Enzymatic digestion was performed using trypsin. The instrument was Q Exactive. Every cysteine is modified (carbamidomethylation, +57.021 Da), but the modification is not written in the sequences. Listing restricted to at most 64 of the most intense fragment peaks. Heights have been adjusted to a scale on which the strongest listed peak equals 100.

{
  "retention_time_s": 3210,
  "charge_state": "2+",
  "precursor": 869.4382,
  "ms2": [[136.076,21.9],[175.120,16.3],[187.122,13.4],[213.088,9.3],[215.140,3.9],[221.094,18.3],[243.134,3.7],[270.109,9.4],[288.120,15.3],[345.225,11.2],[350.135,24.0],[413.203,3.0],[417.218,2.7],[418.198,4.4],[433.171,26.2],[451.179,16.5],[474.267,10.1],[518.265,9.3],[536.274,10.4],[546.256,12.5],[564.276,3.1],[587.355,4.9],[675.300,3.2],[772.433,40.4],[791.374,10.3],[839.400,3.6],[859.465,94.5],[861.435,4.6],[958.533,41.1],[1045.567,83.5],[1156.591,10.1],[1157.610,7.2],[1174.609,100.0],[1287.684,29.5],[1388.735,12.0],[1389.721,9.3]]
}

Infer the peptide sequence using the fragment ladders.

The precursor, m/z 869.4382 with charge state 2+, has neutral mass 1736.862 Da.

y series from the C-terminal end, starting value H2O + H+ (19.018):
y1 175.120: +156.102 = R
y3 345.225: +170.105 = possibly A + V, or G + L/I
y4 474.267: +129.042 = E
y5 587.355: +113.088 = L/I
y7 772.433: +185.078 = possibly A + N, or G + Q
y8 859.465: +87.032 = S
y9 958.533: +99.068 = V
y10 1045.567: +87.034 = S
y11 1174.609: +129.042 = E
y12 1287.684: +113.075 = L/I
y13 1388.735: +101.051 = T
Delta mass, final y ion to intact peptide (MH+): 349.13 = possibly W + Y

Take a proton (1.007) as the start and read the b series from the N-terminus:
b2 221.094: +220.087 = possibly G + Y
b3 350.135: +129.041 = E
b4 451.179: +101.044 = T
b5 564.276: +113.097 = L/I

Combined: [220.087 Da]ETLESVS[185.078 Da]LE[170.105 Da]R. These steps give only the mass of each gap. L is written for L/I.

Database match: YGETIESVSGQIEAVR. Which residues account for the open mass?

- YG: calculated 220.085, observed 220.087
- GQ: calculated 185.080, observed 185.078
- AV: calculated 170.106, observed 170.105
Its calculated mass is 1736.858 Da, and the precursor gives 1736.862.

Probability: 99%
Assigned peaks:
136.076 → immonium Y
175.120 → y(1)
215.140 → internal-TI
221.094 → b(2)
243.134 → internal-IE
270.109 → internal-GET-H2O
288.120 → internal-GET
345.225 → y(3)
350.135 → b(3)
433.171 → b(4)-H2O
451.179 → b(4)
474.267 → y(4)
536.274 → a(5)
546.256 → b(5)-H2O
564.276 → b(5)
587.355 → y(5)
675.300 → b(6)-H2O
772.433 → y(7)
859.465 → y(8)
958.533 → y(9)
1045.567 → y(10)
1156.591 → y(11)-H2O
1174.609 → y(11)
1287.684 → y(12)
1388.735 → y(13)